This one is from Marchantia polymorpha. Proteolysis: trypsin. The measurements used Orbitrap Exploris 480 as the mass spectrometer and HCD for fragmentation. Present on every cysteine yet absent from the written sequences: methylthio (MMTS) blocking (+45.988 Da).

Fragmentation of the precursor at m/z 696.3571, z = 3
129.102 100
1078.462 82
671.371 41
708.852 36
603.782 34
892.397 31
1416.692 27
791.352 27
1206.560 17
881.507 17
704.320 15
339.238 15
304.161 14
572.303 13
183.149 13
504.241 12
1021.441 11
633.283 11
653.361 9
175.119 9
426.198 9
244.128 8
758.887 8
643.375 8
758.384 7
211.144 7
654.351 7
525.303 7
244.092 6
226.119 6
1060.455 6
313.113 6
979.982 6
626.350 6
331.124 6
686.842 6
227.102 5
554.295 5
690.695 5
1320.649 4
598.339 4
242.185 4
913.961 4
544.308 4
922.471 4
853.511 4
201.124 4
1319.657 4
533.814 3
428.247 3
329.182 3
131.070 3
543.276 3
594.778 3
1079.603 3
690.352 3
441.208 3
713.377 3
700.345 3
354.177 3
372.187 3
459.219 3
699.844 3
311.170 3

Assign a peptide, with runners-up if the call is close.
KDQSLVPLKGETSAEAEER
Confidence: near certain

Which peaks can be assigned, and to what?
175.119 = y1, 304.161 = y2, 504.241 = y4, 633.283 = y5, 704.320 = y6, 791.352 = y7, 892.397 = y8, 1021.441 = y9, 1078.462 = y10, 1206.560 = y11, 603.782 = y11 2+, 1416.692 = y13, 708.852 = y13 2+, 758.384 = y14 2+, 922.471 = y17 2+, 979.982 = y18 2+, 244.128 = b2, 372.187 = b3, 459.219 = b4, 572.303 = b5, 671.371 = b6, 881.507 = b8, 533.814 = b10 2+, 598.339 = b11 2+, 1060.455 = y10-H2O, 594.778 = y11-H2O 2+, 699.844 = y13-H2O 2+, 913.961 = y17-NH3 2+, 226.119 = b2-H2O, 227.102 = b2-NH3, 354.177 = b3-H2O, 441.208 = b4-H2O, 554.295 = b5-H2O, 653.361 = b6-H2O, 654.351 = b6-NH3, 525.303 = b10-NH3 2+, 544.308 = a5, 643.375 = a6, 853.511 = a8, 690.352 = prec-H2O 3+, 183.149 = int. PL-CO, 201.124 = int. SL, 211.144 = int. PL, 242.185 = int. LK, 244.092 = int. DQ, 311.170 = int. QSL-H2O, 313.113 = int. DQS-H2O, 329.182 = int. QSL, 331.124 = int. DQS, 339.238 = int. PLK, 428.247 = int. QSLV, 626.350 = int. PLKGET, 700.345 = y13-H2O 2+ iso1, 758.887 = y14 2+ iso1

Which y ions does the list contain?
y1, y2, y4, y5, y6, y7, y8, y9, y10, y11, y13, y14, y17 and y18.

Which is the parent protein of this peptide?
Bms1-type G domain-containing protein (AXG93_3265s1030, A0A176VMA5), residues 819 to 837.